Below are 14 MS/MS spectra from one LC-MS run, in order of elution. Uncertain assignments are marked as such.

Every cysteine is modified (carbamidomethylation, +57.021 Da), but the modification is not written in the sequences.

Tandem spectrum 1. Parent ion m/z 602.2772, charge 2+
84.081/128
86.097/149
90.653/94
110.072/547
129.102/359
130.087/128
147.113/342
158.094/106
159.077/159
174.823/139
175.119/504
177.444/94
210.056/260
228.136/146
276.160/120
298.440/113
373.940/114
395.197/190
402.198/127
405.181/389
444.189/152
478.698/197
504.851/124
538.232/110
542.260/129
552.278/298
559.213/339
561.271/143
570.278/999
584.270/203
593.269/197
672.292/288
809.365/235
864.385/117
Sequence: RDGDDLHM(ox)TK
Match confidence: confident, 99%
Formula: C47H78N16O19S; Theoretical neutral mass: 1202.5350 Da; Precursor error: +4.0 ppm
What each peak is: 147.113 is y1 | 395.197 is y3 | 444.189 is b4 | 559.213 is b5 | 672.292 is b6 | 809.365 is b7 | 405.181 is b7^2 | 478.698 is b8^2 | 129.102 is y1-H2O | 130.087 is y1-NH3 | 570.278 is prec-CH4SO^2 | 593.269 is prec-H2O^2 | 84.081 is immonium K-NH3 | 86.097 is immonium L/I | 110.072 is immonium H

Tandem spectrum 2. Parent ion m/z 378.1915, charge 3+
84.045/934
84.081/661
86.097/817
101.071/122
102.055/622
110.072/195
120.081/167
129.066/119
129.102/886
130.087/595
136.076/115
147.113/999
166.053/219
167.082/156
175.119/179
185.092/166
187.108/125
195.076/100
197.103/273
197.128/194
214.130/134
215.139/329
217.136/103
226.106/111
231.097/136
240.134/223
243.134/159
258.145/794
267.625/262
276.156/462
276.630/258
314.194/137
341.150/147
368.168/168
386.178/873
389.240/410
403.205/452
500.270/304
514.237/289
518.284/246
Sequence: GRGDQTEIEK
Match confidence: confident, 99%
Formula: C45H77N15O19; Theoretical neutral mass: 1131.5520 Da; Precursor error: +0.6 ppm
What each peak is: 147.113 is y1 | 276.156 is y2 | 389.240 is y3 | 518.284 is y4 | 214.130 is b2 | 386.178 is b4 | 514.237 is b5 | 129.102 is y1-H2O | 130.087 is y1-NH3 | 258.145 is y2-H2O | 500.270 is y4-H2O | 197.103 is b2-NH3 | 368.168 is b4-H2O | 215.139 is int(EI-CO) | 231.097 is int(TE) | 243.134 is int(EI) | 84.045 is immonium E-H2O | 84.081 is immonium K-NH3 | 86.097 is immonium L/I | 101.071 is immonium Q | 102.055 is immonium E

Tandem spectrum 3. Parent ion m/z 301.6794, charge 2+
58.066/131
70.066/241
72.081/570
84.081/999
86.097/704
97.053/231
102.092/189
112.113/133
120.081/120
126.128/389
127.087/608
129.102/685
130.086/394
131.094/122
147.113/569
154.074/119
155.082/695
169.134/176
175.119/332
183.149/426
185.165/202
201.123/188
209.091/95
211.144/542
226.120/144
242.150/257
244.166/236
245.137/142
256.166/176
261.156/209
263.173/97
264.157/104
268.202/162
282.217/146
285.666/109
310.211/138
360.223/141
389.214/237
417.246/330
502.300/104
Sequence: no confident match

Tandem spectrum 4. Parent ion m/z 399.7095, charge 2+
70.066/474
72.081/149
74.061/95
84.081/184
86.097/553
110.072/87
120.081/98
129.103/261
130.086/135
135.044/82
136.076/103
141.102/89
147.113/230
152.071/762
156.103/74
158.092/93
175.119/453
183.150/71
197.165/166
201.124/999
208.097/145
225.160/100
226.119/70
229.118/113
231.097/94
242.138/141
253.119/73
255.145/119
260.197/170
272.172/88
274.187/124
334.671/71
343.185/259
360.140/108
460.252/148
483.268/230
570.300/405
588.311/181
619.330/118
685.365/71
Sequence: DISPNPR
Match confidence: possible, 60%
What each peak is: 175.119 is y1 | 272.172 is y2 | 483.268 is y4 | 242.138 is y4^2 | 570.300 is y5 | 229.118 is b2 | 158.092 is y1-NH3 | 255.145 is y2-NH3 | 201.124 is a2 | 70.066 is immonium P | 86.097 is immonium L/I

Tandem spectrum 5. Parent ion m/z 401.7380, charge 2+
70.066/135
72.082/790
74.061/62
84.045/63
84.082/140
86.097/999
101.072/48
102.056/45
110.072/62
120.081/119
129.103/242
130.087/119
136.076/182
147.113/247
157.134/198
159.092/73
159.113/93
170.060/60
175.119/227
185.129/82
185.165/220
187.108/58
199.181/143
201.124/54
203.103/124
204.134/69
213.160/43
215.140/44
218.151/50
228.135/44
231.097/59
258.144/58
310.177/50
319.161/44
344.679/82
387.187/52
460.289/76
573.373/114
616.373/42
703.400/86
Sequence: VSALDVAK
Match confidence: confident, 99%
Formula: C35H63N9O12; Theoretical neutral mass: 801.4596 Da; Precursor error: +2.3 ppm
What each peak is: 147.113 is y1 | 218.151 is y2 | 616.373 is y6 | 703.400 is y7 | 187.108 is b2 | 258.144 is b3 | 129.103 is y1-H2O | 130.087 is y1-NH3 | 201.124 is y2-NH3 | 159.113 is a2 | 157.134 is int(AL-CO) | 185.129 is int(AL) | 387.187 is int(SALD) | 72.082 is immonium V | 84.082 is immonium K-NH3 | 86.097 is immonium L/I

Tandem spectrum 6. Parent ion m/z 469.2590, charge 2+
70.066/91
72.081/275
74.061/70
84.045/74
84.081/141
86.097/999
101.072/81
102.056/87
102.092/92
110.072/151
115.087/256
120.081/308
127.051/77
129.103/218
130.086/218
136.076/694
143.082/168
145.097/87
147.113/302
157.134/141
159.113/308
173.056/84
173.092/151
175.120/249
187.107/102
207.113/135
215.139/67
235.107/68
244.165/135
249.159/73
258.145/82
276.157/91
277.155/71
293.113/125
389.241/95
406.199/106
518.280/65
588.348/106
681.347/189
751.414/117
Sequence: AAIYEIEK with an M+1 precursor
Match confidence: probable, 90%
Formula: C43H69N9O14; Theoretical neutral mass: 935.4964 Da
What each peak is: 147.113 is y1 | 276.157 is y2 | 389.241 is y3 | 518.280 is y4 | 681.347 is y5 | 143.082 is b2 | 129.103 is y1-H2O | 130.086 is y1-NH3 | 258.145 is y2-H2O | 115.087 is a2 | 249.159 is int(IY-CO) | 277.155 is int(IY) | 293.113 is int(YE) | 406.199 is int(IYE) | 84.045 is immonium E-H2O | 84.081 is immonium K-NH3 | 86.097 is immonium L/I | 102.056 is immonium E | 136.076 is immonium Y

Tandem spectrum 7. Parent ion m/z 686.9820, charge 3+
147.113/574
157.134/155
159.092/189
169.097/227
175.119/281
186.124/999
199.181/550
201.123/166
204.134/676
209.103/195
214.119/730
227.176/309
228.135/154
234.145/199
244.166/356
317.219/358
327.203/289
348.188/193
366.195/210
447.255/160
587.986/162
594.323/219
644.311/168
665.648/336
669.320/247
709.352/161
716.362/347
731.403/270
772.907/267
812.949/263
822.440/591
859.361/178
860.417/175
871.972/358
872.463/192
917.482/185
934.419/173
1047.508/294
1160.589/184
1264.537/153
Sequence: VM(ox)RDEEM(ox)YLEHFVNSK
Match confidence: probable, 90%
Formula: C88H135N23O30S2; Theoretical neutral mass: 2057.9187 Da; Precursor error: +2.7 ppm
What each peak is: 147.113 is y1 | 234.145 is y2 | 348.188 is y3 | 447.255 is y4 | 594.323 is y5 | 366.195 is y6^2 | 860.417 is y7 | 859.361 is b7-CH4SO | 665.648 is prec-CH4SO^3

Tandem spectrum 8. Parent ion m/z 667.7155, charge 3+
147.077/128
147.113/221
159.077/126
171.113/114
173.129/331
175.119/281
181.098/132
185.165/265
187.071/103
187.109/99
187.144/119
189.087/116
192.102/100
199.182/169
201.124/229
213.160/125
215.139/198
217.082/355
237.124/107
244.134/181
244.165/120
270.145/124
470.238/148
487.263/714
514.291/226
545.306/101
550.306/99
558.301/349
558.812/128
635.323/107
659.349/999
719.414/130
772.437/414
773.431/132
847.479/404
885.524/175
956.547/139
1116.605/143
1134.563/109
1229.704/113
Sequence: IVAGHLQQPTALITAPSAGR
Match confidence: confident, 99%
Formula: C88H149N27O26; Theoretical neutral mass: 2000.1167 Da; Precursor error: +4.0 ppm
What each peak is: 175.119 is y1 | 487.263 is y5 | 244.134 is y5^2 | 558.301 is y6 | 659.349 is y7 | 772.437 is y8 | 885.524 is y9 | 956.547 is y10 | 213.160 is b2 | 719.414 is b7 | 847.479 is b8 | 1116.605 is b11 | 558.812 is b11^2 | 1229.704 is b12 | 470.238 is y5-NH3 | 514.291 is b10-H2O^2 | 550.306 is b11-NH3^2 | 185.165 is a2 | 159.077 is int(SA) | 171.113 is int(VA) | 187.144 is int(IT-CO) | 215.139 is int(IT) | 270.145 is int(PTA)

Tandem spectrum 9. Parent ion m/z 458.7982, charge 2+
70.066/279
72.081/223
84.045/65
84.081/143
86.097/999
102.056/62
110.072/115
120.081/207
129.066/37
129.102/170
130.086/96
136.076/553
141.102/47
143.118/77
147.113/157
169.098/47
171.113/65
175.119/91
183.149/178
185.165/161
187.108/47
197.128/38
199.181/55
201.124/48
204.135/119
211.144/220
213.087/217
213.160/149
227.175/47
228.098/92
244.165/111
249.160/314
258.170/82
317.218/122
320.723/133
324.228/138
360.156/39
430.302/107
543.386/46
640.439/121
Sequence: LYPIILGK
Match confidence: probable, 95%
Formula: C46H77N9O10; Theoretical neutral mass: 915.5793 Da; Precursor error: +2.7 ppm
What each peak is: 147.113 is y1 | 204.135 is y2 | 317.218 is y3 | 430.302 is y4 | 543.386 is y5 | 640.439 is y6 | 320.723 is y6^2 | 129.102 is y1-H2O | 130.086 is y1-NH3 | 187.108 is y2-NH3 | 249.160 is a2 | 143.118 is int(LG-CO) | 171.113 is int(LG) | 183.149 is int(PI-CO) | 199.181 is int(II-CO) | 211.144 is int(PI) | 227.175 is int(II) | 324.228 is int(PII) | 70.066 is immonium P | 84.081 is immonium K-NH3 | 86.097 is immonium L/I | 136.076 is immonium Y

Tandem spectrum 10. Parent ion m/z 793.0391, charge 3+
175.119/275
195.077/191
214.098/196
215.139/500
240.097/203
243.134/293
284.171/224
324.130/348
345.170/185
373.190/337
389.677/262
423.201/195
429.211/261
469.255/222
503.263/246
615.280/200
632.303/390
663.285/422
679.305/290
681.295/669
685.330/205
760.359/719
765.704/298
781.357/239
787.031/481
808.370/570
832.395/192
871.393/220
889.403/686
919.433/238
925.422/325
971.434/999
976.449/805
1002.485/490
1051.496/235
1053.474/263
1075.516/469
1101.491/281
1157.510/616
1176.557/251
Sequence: QM(ox)ETVRDLEEQLEQEEQAR
Match confidence: probable, 90%
Formula: C95H157N29O40S; Theoretical neutral mass: 2376.0863 Da; Precursor error: +3.8 ppm
What each peak is: 175.119 is y1 | 503.263 is y4 | 632.303 is y5 | 760.359 is y6 | 889.403 is y7 | 1002.485 is y8 | 1051.496 is y17^2 | 615.280 is y5-NH3 | 871.393 is y7-H2O | 1101.491 is b9-NH3 | 679.305 is b11-H2O^2 | 787.031 is prec-H2O^3
Probable second peptide in the scan: DAHVNGSPFQFTVGSFSEGGAHK [z=3] - 284.171 is y2 | 324.130 is b3 | 423.201 is b4 | 469.255 is y5 | 681.295 is b7 | 685.330 is y7 | 832.395 is y8 | 919.433 is y9 | 925.422 is b9 | 976.449 is y10 | 1053.474 is b10 | 1075.516 is y11

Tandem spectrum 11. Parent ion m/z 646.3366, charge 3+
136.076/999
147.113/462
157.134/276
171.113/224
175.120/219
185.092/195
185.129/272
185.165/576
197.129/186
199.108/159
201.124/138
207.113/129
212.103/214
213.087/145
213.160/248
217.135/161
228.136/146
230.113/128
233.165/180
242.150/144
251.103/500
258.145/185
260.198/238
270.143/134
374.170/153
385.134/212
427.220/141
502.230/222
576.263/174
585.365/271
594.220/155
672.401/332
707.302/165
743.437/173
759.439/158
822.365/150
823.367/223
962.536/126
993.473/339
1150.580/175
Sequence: IVPFEQSTYEAPSEIVK
Match confidence: probable, 90%
Formula: C89H137N19O29; Theoretical neutral mass: 1935.9830 Da; Precursor error: +2.6 ppm
What each peak is: 147.113 is y1 | 672.401 is y6 | 743.437 is y7 | 213.160 is b2 | 185.165 is a2 | 374.170 is int(PFE) | 427.220 is int(PSEI) | 502.230 is int(PFEQ) | 136.076 is immonium Y

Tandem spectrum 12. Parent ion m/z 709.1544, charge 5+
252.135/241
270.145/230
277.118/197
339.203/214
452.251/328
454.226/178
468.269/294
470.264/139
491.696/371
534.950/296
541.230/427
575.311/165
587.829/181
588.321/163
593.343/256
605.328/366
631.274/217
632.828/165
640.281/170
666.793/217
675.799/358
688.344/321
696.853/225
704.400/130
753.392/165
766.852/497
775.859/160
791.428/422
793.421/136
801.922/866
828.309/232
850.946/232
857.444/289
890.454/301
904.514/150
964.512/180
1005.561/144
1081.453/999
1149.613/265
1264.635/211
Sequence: (ac)-M(ox)HSYHNPGVPTALSIFEPLQDGSTISVHGHVR
Match confidence: confident, 99%
Formula: C156H237N45O48S; Theoretical neutral mass: 3540.7208 Da; Precursor error: +4.2 ppm
What each peak is: 468.269 is y4 | 605.328 is y5 | 704.400 is y6 | 791.428 is y7 | 904.514 is y8 | 1005.561 is y9 | 1149.613 is y11 | 575.311 is y11^2 | 1264.635 is y12 | 632.828 is y12^2 | 696.853 is y13^2 | 753.392 is y14^2 | 801.922 is y15^2 | 534.950 is y15^3 | 828.309 is b6 | 491.696 is b8^2 | 1081.453 is b9 | 541.230 is b9^2 | 640.281 is b11^2 | 675.799 is b12^2 | 775.859 is b14^2 | 688.344 is y13-NH3^2 | 857.444 is y16-H2O^2 | 631.274 is b11-H2O^2 | 666.793 is b12-H2O^2 | 766.852 is b14-H2O^2 | 252.135 is int(PTA-H2O) | 270.145 is int(PTA) | 277.118 is int(FE) | 339.203 is int(PLQ) | 452.251 is int(PGVPT) | 470.264 is int(PTALS)

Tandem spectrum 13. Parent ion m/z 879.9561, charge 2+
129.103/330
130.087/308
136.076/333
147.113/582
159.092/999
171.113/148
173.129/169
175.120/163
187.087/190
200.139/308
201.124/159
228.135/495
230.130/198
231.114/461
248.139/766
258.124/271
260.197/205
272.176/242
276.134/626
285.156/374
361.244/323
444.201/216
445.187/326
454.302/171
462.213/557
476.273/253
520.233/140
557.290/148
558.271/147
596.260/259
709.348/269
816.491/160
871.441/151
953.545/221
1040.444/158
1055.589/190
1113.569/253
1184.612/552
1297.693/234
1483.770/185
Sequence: QFWIACHNLIDTLK
Match confidence: confident, 99%
Formula: C81H123N21O21S; Theoretical neutral mass: 1757.8923 Da; Precursor error: +3.0 ppm
What each peak is: 147.113 is y1 | 260.197 is y2 | 361.244 is y3 | 476.273 is y4 | 816.491 is y7 | 953.545 is y8 | 1113.569 is y9 | 557.290 is y9^2 | 1184.612 is y10 | 1297.693 is y11 | 1483.770 is y12 | 276.134 is b2 | 462.213 is b3 | 129.103 is y1-H2O | 130.087 is y1-NH3 | 258.124 is b2-H2O | 444.201 is b3-H2O | 445.187 is b3-NH3 | 558.271 is b4-NH3 | 1040.444 is b8-NH3 | 520.233 is b8-H2O^2 | 248.139 is a2 | 871.441 is prec-NH3^2 | 200.139 is int(NL-CO) | 228.135 is int(NL) | 159.092 is immonium W

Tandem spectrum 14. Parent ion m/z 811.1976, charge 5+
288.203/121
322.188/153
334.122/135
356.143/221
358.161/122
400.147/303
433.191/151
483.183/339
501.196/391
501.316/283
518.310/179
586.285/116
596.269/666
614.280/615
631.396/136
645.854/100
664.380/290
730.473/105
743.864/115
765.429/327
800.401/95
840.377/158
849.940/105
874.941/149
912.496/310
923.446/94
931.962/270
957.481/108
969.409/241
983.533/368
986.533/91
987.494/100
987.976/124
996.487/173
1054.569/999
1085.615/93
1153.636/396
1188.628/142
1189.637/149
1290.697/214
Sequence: MMHTIPEEPVLAHIVSQM(ox)ENESNQHVAAFTYNVLR
Match confidence: confident, 99%
Formula: C176H275N49O55S3; Theoretical neutral mass: 4050.9390 Da; Precursor error: +3.1 ppm
What each peak is: 288.203 is y2 | 501.316 is y4 | 664.380 is y5 | 765.429 is y6 | 912.496 is y7 | 983.533 is y8 | 1054.569 is y9 | 1153.636 is y10 | 1290.697 is y11 | 645.854 is y11^2 | 874.941 is y15^2 | 931.962 is y16^2 | 996.487 is y17^2 | 400.147 is b3 | 501.196 is b4 | 614.280 is b5 | 840.377 is b7 | 743.864 is b13^2 | 800.401 is b14^2 | 849.940 is b15^2 | 957.481 is b17^2 | 923.446 is y16-NH3^2 | 987.976 is y17-NH3^2 | 483.183 is b4-H2O | 596.269 is b5-H2O | 586.285 is a5 | 322.188 is int(LAH) | 356.143 is int(PEE) | 518.310 is int(PVLAH) | 631.396 is int(PVLAHI)

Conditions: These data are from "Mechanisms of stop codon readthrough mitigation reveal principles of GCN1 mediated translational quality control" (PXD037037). Species in the dataset: Caenorhabditis elegans and Homo sapiens. enzyme=trypsin. These are HCD spectra acquired on Q Exactive HF.